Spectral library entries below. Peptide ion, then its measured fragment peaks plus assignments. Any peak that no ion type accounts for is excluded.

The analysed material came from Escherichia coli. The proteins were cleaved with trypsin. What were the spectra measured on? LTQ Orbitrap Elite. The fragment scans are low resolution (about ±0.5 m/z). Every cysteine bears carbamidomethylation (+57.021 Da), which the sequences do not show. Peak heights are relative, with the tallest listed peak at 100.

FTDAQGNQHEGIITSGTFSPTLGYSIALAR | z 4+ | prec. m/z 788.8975
```text
1) mz 359.3 abund 21 (y3)
2) mz 430.2 abund 69 (y4)
3) mz 543.1 abund 36 (y5)
4) mz 581.5 abund 34 (y11²⁺)
5) mz 630.3 abund 38 (y6)
6) mz 650.0 abund 17 (b12²⁺)
7) mz 756.7 abund 36 (b14²⁺)
8) mz 850.4 abund 100 (y8)
9) mz 871.8 abund 52 (y17²⁺)
10) mz 879.7 abund 38 (b17²⁺)
11) mz 953.1 abund 20 (b18²⁺)
12) mz 996.4 abund 74 (b19²⁺)
13) mz 1095.4 abund 19 (b21²⁺)
14) mz 1151.9 abund 19 (b22²⁺)
15) mz 1262.2 abund 29 (b24²⁺)
```
Certainty: very high, 99%

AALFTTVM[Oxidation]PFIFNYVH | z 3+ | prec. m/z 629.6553
```text
1) mz 256.1 abund 57 (b3)
2) mz 403.2 abund 30 (b4)
3) mz 418.2 abund 18 (y3)
4) mz 426.2 abund 15 (b8²⁺)
5) mz 504.3 abund 37 (b5)
6) mz 518.7 abund 98 (y8²⁺)
7) mz 592.2 abund 57 (y9²⁺)
8) mz 604.8 abund 48 (b11²⁺)
9) mz 679.4 abund 100 (y5)
10) mz 686.5 abund 27 (b7-H2O)
11) mz 692.3 abund 43 (y11²⁺)
12) mz 704.5 abund 21 (b7)
13) mz 742.9 abund 56 (y12²⁺)
14) mz 792.5 abund 57 (y6)
15) mz 816.4 abund 78 (y13²⁺)
16) mz 873.0 abund 15 (y14²⁺)
17) mz 1036.5 abund 44 (y8)
18) mz 1208.7 abund 20 (b11)
```
Certainty: very high, 99%

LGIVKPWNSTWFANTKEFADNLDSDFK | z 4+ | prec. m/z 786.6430
```text
1) mz 284.1 abund 14 (b3)
2) mz 496.2 abund 20 (y4)
3) mz 611.3 abund 48 (y5)
4) mz 717.3 abund 35 (y18³⁺)
5) mz 751.2 abund 19 (b13²⁺)
6) mz 765.4 abund 37 (y13²⁺)
7) mz 808.2 abund 33 (b14²⁺)
8) mz 822.2 abund 63 (y14²⁺)
9) mz 838.3 abund 15 (y7)
10) mz 845.2 abund 91 (b22³⁺)
11) mz 857.9 abund 18 (y15²⁺)
12) mz 931.3 abund 81 (y16²⁺)
13) mz 954.3 abund 100 (y24³⁺)
14) mz 987.3 abund 19 (b17²⁺)
15) mz 995.5 abund 20 (b9)
16) mz 1024.4 abund 43 (y9)
17) mz 1024.8 abund 70 (y17²⁺)
18) mz 1060.7 abund 22 (b18²⁺)
19) mz 1096.4 abund 17 (b19²⁺ or b10)
20) mz 1154.5 abund 13 (y10-NH3)
```
Certainty: very high, 99%